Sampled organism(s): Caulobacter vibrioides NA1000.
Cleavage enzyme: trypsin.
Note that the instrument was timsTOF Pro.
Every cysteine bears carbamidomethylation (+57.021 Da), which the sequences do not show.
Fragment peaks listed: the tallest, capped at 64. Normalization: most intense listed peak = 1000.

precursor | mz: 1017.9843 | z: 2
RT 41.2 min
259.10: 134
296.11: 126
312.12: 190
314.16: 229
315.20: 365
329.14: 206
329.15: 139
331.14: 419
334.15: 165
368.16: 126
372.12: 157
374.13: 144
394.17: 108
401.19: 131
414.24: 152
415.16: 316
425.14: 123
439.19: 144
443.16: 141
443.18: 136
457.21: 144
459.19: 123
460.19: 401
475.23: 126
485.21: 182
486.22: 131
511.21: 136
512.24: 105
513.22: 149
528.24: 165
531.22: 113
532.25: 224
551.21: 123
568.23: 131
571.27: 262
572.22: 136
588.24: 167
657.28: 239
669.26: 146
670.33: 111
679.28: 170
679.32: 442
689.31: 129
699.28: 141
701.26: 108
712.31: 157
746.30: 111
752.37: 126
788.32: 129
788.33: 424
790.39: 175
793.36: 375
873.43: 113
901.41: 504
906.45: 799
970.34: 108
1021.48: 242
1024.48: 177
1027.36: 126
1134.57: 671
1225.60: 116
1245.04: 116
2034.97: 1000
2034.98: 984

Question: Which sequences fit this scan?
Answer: MAQEAGAEIIDLNFGCPAK (prob. 99%)

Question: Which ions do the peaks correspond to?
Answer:
m/z 475.23: y4
m/z 532.25: y5
m/z 679.32: y6
m/z 793.36: y7
m/z 906.45: y8
m/z 1021.48: y9
m/z 1134.57: y10
m/z 331.14: b3
m/z 460.19: b4
m/z 531.22: b5
m/z 588.24: b6
m/z 788.33: b8
m/z 901.41: b9
m/z 443.16: b4-NH3
m/z 513.22: b5-H2O

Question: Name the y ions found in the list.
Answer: y4, y5, y6, y7, y8, y9 and y10.